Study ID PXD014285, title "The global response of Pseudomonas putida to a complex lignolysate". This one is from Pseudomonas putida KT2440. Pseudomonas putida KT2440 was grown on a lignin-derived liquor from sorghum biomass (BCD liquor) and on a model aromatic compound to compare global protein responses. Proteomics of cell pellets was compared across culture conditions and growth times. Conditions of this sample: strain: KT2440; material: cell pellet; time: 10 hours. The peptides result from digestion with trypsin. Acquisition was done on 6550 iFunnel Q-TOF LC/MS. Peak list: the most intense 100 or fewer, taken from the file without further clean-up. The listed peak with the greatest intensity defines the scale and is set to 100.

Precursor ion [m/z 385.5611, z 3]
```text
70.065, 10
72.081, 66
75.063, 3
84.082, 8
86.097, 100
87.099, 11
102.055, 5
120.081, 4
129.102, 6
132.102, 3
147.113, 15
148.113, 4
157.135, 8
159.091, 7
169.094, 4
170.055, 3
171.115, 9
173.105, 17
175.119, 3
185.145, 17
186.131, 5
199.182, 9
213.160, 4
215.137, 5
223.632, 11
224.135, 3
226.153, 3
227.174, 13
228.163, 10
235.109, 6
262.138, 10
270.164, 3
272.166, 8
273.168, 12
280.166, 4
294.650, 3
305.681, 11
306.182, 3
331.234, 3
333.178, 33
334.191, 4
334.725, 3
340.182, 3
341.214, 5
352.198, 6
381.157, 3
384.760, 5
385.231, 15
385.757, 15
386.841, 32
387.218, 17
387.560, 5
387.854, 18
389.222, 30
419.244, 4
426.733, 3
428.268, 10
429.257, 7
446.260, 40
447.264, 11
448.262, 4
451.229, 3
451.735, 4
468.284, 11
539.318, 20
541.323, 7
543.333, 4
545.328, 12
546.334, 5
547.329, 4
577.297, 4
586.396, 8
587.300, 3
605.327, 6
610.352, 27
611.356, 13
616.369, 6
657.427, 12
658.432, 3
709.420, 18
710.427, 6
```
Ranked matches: {"KPELAAVIADK": "very high, 99%"}
PTMs: none | Monoisotopic mass: 1153.6707 Da | Mass error: -8.0 ppm | Share of listed intensity explained: 55% | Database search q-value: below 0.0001 | Taxon: Pseudomonas putida
Matched peaks:
mz,ion
147.113,y1+ +K
262.138,y2+ +D
333.178,y3+ +A
446.260,y4+ +I
223.632,y4++
545.328,y5+ +V
273.168,y5++
616.369,y6+ +A
226.153,b2+ +KP
468.284,b4+ +EL
539.318,b5+ +A
270.164,b5++
610.352,b6+ +A
305.681,b6++
709.420,b7+ +V
129.102,y1-H2O+
169.094,b3-H2O++
213.160,int. VI
70.065,immonium P
72.081,immonium V
86.097,immonium L/I
102.055,immonium E
87.099,immonium L/I 13C
224.135,y4++ 13C
306.182,b6++ 13C
447.264,y4+ 13C
546.334,y5+ 13C
611.356,b6+ 13C
710.427,b7+ 13C